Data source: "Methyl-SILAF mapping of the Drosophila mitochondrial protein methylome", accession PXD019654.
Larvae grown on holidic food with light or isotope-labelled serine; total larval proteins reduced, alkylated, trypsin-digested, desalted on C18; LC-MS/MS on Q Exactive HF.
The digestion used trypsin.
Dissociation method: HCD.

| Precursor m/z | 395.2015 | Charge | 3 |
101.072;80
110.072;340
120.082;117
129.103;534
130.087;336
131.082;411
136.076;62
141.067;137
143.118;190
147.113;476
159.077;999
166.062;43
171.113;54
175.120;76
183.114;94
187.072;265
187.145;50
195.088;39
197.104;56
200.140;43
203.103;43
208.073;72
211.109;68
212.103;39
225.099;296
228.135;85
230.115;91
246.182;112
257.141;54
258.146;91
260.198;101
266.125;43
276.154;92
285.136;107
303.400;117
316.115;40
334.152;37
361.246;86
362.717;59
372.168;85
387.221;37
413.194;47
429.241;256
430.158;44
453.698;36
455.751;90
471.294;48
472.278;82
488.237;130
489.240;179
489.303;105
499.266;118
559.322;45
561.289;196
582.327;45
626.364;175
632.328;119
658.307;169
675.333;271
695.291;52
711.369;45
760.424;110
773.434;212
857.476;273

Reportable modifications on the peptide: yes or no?
The answer is no.

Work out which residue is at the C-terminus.
K, lysine.

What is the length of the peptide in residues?
The peptide is 10 residues long.

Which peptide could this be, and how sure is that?
DASHFHQTLK (high)

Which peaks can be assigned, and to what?
147.11 is y_1 +K, 260.20 is y_2 +L, 361.25 is y_3 +T, 489.30 is y_4 +Q, 626.36 is y_5 +H, 773.43 is y_6 +F, 387.22 is y_6++, 455.75 is y_7++ +H, 499.27 is y_8++ +S, 187.07 is b_2 +DA, 695.29 is b_6, 129.10 is y_1-H2O, 130.09 is y_1-NH3, 471.29 is y_4-H2O, 472.28 is y_4-NH3, 453.70 is b_8-H2O++, 159.08 is a_2, 197.10 is int. SH-CO, 225.10 is int. SH, 257.14 is int. HF-CO, 266.13 is int. HQ, 285.14 is int. HF, 372.17 is int. SHF, 413.19 is int. FHQ, 101.07 is immonium Q, 110.07 is immonium H, 120.08 is immonium F
Probably mixed in: SAAVPKDQIEK (3+), giving 230.12 is b_3, 276.15 is y_2, 632.33 is y_5, 760.42 is y_6, 857.48 is y_7